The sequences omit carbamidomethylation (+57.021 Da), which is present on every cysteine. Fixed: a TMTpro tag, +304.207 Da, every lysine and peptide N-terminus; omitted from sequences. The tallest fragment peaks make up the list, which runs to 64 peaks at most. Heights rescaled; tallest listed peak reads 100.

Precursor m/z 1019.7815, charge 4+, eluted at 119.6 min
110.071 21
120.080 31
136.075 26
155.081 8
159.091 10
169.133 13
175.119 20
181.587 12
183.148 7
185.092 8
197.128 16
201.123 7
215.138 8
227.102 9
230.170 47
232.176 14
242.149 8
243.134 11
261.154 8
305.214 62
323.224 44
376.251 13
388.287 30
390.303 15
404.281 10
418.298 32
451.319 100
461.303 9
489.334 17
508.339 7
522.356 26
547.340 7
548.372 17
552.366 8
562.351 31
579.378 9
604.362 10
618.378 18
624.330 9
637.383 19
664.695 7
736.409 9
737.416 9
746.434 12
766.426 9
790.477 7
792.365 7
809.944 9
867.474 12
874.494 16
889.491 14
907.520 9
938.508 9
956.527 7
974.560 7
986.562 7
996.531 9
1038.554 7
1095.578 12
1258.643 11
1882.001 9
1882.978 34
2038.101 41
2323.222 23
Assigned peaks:
- 451.319: y_1 +K
- 522.356: y_2 +A
- 637.383: y_3 +D
- 766.426: y_4 +E
- 867.474: y_5 +T
- 938.508: y_6 +A
- 376.251: b_1 +A
- 489.334: b_2 +L
- 618.378: b_3 +E
- 746.434: b_4 +Q
- 874.494: b_5 +Q
- 956.527: b_11^2
- 305.214: intact tag
Match: ALEQQVEEM(+15.99)KTQLEELEDELQATEDAK
Confidence: 0.90
Chemical formula: C155[13C]21H290N36[15N]6O64S
Theoretical neutral mass: 4075.0976 Da
Share of listed intensity explained: 30%
Protein's organism: Mus musculus
Observed mass: 4075.097 Da
Residues the ladder does not order: V6-T11, Q12-Q21

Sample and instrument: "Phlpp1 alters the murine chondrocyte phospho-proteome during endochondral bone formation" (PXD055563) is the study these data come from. The sample is from Mus musculus. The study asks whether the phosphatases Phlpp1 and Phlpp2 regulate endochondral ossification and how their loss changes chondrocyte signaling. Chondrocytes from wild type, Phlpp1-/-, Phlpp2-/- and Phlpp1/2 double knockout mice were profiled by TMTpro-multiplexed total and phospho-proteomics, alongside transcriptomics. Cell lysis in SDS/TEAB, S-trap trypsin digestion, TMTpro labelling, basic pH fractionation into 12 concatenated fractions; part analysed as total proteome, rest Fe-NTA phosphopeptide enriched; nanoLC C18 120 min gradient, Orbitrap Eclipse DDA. Recorded for this sample: material: chondrocytes; extract: total protein (unenriched); fraction: 01. Digest: trypsin.